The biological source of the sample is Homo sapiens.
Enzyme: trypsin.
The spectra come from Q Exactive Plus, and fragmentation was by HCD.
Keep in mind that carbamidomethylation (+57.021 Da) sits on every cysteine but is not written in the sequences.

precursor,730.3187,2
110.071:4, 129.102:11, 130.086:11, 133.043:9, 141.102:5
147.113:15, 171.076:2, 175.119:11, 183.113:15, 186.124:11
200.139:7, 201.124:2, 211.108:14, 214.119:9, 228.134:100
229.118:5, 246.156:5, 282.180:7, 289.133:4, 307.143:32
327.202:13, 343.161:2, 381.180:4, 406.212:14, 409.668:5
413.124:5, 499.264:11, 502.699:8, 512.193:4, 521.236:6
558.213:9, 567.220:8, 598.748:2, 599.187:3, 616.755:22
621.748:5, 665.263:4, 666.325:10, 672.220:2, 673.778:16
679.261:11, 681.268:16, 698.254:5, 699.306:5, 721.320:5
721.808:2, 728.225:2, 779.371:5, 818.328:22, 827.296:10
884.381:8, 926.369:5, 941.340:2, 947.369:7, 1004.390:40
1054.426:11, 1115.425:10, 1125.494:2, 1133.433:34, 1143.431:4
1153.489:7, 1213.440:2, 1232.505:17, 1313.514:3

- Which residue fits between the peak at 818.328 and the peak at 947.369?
  The interval measures 129.041 and matches glutamate (E), residue mass 129.043.

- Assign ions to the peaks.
  147.113 y1 | 307.143 y2 | 406.212 y3 | 521.236 y4 | 681.268 y5 | 818.328 y6 | 409.668 y6(2+) | 947.369 y7 | 1004.390 y8 | 502.699 y8(2+) | 1133.433 y9 | 567.220 y9(2+) | 1232.505 y10 | 616.755 y10(2+) | 673.778 y11(2+) | 228.134 b2 | 327.202 b3 | 779.371 b7 | 1054.426 b9 | 1153.489 b10 | 1313.514 b11 | 129.102 y1-H2O | 130.086 y1-NH3 | 289.133 y2-H2O | 1115.425 y9-H2O | 558.213 y9-H2O(2+) | 665.263 y11-NH3(2+) | 211.108 b2-NH3 | 381.180 b7-H2O(2+) | 200.139 a2 | 1125.494 a10 | 721.320 precursor-H2O(2+) | 721.808 precursor-NH3(2+) | 186.124 internal NV-CO | 201.124 internal VE-CO | 214.119 internal NV | 229.118 internal VE | 343.161 internal NVE | 413.124 internal HCD | 512.193 internal HCDV | 110.071 immonium H | 133.043 immonium C(cam)

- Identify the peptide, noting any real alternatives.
  LNVEGEHCDVCK, probability 99%

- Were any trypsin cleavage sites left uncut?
  There are none.

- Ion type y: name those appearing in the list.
  y1, y2, y3, y4, y5, y6, y7, y8, y9, y10 and y11.

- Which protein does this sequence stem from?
  Laminin subunit beta-1 (LAMB1, P07942), residues 430 to 441.